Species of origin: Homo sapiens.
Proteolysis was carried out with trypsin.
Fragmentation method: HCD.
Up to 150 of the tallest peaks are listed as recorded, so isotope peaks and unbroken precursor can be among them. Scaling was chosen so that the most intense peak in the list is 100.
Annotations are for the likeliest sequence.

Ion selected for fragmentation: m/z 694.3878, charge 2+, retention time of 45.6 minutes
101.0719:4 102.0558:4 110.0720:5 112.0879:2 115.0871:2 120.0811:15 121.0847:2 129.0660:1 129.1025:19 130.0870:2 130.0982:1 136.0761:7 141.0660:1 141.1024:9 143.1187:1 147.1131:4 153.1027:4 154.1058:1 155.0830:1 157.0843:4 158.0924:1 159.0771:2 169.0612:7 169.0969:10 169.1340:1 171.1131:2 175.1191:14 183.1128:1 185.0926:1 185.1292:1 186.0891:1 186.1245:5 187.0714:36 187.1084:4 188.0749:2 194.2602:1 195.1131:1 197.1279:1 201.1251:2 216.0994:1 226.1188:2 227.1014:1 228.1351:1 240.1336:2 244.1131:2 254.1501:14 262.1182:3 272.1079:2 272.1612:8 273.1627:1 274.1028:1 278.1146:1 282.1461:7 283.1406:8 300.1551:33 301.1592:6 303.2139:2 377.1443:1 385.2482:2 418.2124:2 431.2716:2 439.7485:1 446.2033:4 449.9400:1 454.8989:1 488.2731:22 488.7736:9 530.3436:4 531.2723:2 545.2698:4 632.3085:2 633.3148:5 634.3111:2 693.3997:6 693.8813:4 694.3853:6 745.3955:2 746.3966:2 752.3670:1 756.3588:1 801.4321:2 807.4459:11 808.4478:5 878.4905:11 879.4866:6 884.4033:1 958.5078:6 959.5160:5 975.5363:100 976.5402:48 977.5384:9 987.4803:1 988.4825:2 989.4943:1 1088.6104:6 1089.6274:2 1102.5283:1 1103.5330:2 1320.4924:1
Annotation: 101.0719 = immonium Q, 102.0558 = a1, 112.0879 = immonium R-17, 136.0761 = immonium Y, 141.1024 = internal PA-28, 143.1187 = internal GI-28, 158.0924 = y1-17, 159.0771 = a2, 169.0612 = b2-18, 169.0969 = internal PA, 171.1131 = internal GI, 175.1191 = y1, 186.0891 = internal AN, 187.0714 = b2, 188.0749 = b2 isotope, 228.1351 = internal VQ, 272.1612 = a3, 273.1627 = a3 isotope, 278.1146 = internal NY, 282.1461 = b3-18, 283.1406 = internal PAN, 300.1551 = b3, 301.1592 = b3 isotope, 303.2139 = y2, 431.2716 = y3, 439.7485 = y7(2+), 446.2033 = internal PANY, 488.2731 = y8(2+), 488.7736 = y8(2+) isotope, 530.3436 = y4, 545.2698 = internal PANYV, 694.3853 = precursor(2+), 807.4459 = y6, 808.4478 = y6 isotope, 878.4905 = y7, 879.4866 = y7 isotope, 958.5078 = y8-17, 959.5160 = y8-17 isotope, 975.5363 = y8, 976.5402 = y8 isotope, 977.5384 = y8 2nd isotope, 1088.6104 = y9
Match: EGIIPANYVQKR
Match probability: 99%
Mods: none
Monoisotopic mass: 1386.7619 Da
Precursor error: -0.6 ppm
Intensity explained: 73%
Cleavages seen: 9 of 11
Protein match: Tyrosine-protein kinase CSK (CSK, P41240)
Location: 57-68
Species: Homo sapiens